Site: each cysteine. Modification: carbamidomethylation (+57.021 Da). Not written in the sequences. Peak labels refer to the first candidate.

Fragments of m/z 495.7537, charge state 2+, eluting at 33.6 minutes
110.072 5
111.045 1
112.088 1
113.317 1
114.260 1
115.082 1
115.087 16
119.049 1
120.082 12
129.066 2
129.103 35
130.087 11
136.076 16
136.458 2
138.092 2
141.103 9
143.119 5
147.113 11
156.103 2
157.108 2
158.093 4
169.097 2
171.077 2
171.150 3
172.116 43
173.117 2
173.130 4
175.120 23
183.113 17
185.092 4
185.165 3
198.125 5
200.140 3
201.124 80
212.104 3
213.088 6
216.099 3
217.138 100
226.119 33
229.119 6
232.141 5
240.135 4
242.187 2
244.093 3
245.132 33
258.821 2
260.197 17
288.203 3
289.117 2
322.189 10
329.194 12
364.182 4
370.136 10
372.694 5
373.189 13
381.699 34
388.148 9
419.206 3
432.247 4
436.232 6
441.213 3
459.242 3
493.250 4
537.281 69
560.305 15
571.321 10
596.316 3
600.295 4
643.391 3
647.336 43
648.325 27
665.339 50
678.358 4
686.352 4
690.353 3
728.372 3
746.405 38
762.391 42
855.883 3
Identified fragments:
201.124  a2
537.281  y4
665.339  y5
762.391  y6
381.699  y6++
226.119  int PQ
175.120  y1
373.189  y6-NH3++
120.082  Imm-F
322.189  y2
436.232  y3
229.119  b2
198.125  int PQ-CO
372.694  y6-H2O++
158.093  y1-NH3
419.206  y3-NH3
216.099  int TN
441.213  int PQTN
157.108  y1-H2O
112.088  Imm-R-NH3
Leading candidate: DLPQTNFR
Confidence: 99%
Could also be: n/a
Formula: C43H67N13O14; Precursor mass error: -0.2 ppm; Protein match: RING-type E3 ubiquitin-protein ligase PPIL2 (PPIL2, Q13356); Position in protein: 28-35

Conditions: Organism(s): Homo sapiens. Precursor fragmentation: HCD.